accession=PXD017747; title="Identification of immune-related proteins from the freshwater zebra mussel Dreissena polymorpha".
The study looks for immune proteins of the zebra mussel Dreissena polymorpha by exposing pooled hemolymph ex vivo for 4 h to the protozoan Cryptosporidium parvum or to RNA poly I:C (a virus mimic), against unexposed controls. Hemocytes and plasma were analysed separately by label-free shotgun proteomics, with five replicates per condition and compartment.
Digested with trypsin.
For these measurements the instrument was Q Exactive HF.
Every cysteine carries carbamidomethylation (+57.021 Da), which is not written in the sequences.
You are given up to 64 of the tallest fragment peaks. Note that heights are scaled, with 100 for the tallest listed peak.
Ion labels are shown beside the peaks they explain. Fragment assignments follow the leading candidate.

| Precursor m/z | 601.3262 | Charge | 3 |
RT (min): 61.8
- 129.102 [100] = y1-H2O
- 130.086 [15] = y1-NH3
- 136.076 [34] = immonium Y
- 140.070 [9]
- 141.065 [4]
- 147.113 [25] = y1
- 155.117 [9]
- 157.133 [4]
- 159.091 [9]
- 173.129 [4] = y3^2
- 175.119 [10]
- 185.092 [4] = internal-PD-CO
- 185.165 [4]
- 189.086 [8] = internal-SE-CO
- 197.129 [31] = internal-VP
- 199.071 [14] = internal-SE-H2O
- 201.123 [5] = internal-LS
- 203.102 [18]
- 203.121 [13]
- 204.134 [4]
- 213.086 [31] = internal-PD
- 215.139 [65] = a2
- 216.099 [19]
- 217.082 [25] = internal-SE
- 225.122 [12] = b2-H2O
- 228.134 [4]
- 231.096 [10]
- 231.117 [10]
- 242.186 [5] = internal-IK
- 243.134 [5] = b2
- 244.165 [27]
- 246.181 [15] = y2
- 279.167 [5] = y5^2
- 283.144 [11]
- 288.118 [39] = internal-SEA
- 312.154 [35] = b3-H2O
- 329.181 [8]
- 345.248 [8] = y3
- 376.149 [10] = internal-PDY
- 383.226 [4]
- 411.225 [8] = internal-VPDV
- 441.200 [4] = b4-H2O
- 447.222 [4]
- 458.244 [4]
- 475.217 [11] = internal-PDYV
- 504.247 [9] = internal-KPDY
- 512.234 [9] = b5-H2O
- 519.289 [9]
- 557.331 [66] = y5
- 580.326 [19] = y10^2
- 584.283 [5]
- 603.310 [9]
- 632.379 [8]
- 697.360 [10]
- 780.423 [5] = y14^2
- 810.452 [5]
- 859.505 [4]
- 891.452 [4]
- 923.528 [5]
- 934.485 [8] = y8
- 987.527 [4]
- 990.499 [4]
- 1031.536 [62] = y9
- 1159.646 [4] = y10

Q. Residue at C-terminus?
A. Lysine (K).

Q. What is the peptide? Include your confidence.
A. ELSEAIKPDYVPDVVK, high, 99%

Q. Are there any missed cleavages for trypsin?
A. Zero.

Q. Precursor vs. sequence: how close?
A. The calculated m/z is 601.3243, so the error is +3.2 ppm.

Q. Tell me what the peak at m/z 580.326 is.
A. Identity of m/z 580.326: y10^2 - the last 10 residues (KPDYVPDVVK), charge 2+.